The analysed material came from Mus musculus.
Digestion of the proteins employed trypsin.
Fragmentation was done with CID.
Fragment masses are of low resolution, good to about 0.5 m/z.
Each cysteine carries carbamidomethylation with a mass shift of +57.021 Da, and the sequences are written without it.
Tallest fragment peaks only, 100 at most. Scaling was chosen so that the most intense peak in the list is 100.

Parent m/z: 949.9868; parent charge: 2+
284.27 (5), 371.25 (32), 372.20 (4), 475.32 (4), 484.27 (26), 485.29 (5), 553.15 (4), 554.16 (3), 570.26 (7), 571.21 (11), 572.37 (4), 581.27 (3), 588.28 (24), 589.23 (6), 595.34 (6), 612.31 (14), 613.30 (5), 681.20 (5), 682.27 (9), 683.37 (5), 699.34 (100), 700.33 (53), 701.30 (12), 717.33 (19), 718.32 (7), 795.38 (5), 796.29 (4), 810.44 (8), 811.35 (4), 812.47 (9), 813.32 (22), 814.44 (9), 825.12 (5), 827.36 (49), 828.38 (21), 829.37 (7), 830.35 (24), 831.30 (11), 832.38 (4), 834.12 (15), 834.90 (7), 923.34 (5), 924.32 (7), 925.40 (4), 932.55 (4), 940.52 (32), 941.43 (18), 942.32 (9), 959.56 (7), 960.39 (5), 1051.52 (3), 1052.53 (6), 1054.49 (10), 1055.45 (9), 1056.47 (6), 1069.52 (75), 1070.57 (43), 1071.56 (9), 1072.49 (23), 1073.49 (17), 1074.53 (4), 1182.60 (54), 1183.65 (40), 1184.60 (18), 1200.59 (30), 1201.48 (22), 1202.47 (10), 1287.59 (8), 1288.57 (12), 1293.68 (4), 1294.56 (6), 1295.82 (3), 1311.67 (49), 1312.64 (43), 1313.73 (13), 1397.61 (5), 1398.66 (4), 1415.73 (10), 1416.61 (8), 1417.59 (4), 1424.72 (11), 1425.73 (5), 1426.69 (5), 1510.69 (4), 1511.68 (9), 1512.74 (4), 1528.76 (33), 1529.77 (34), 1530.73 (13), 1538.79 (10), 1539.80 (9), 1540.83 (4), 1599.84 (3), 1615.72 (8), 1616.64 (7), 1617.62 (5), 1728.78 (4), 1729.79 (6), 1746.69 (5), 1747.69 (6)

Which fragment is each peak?
y2 +MK(+6) at 284.27 | y3 +S at 371.25 | y4 +L at 484.27 | y5 +Q at 612.31 | y6 +S at 699.34 | y7 +Q at 827.36 | y8 +L at 940.52 | y9 +E at 1069.52 | y10 +I at 1182.60 | y11 +E at 1311.67 | y12 +L at 1424.72 | y13 +N at 1538.79 | y14 2+ +Q at 834.12 | b4 at 475.32 | b5 +L at 588.28 | b6 +E at 717.33 | b7 +I at 830.35 | b8 +E at 959.56 | b9 +L at 1072.49 | b10 +Q at 1200.59 | b11 +S at 1287.59 | b12 +Q at 1415.73 | b13 +L at 1528.76 | b14 +S at 1615.72 | b15 +M at 1746.69 | y5-NH3 at 595.34 | y6-NH3 at 682.27 | y7-NH3 at 810.44 | y9-H2O at 1051.52 | y9-NH3 at 1052.53 | y11-H2O at 1293.68 | y11-NH3 at 1294.56 | b5-H2O at 570.26 | b5-NH3 at 571.21 | b7-H2O at 812.47 | b7-NH3 at 813.32 | b9-H2O at 1054.49 | b12-H2O at 1397.61 | b13-H2O at 1510.69 | b13-NH3 at 1511.68 | b15-H2O at 1728.78 | b15-NH3 at 1729.79 | y3 iso1 at 372.20 | y4 iso1 at 485.29 | b5-NH3 iso1 at 572.37 | b5 iso1 at 589.23 | y5 iso1 at 613.30 | y6-NH3 iso1 at 683.37 | y6 iso1 at 700.33 | b6 iso1 at 718.32 | y7-NH3 iso1 at 811.35 | b7-NH3 iso1 at 814.44 | y7 iso1 at 828.38 | b7 iso1 at 831.30 | b8 iso1 at 960.39 | y9 iso1 at 1070.57 | b9 iso1 at 1073.49 | y10 iso1 at 1183.65 | b10 iso1 at 1201.48 | y11 iso1 at 1312.64 | b12 iso1 at 1416.61 | y12 iso1 at 1425.73 | b13-NH3 iso1 at 1512.74 | b13 iso1 at 1529.77 | y13 iso1 at 1539.80 | b14 iso1 at 1616.64 | b15 iso1 at 1747.69

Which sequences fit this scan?
TMQNLEIELQSQLSMK(+6) (high, 99%)

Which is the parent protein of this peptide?
Keratin, type I cytoskeletal 14 (Krt14, Q61781), residues 343 to 358 (shared; other genes: 1).

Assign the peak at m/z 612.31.
m/z 612.31 is due to y5, that is, the last 5 residues (QLSMK), charge 1+.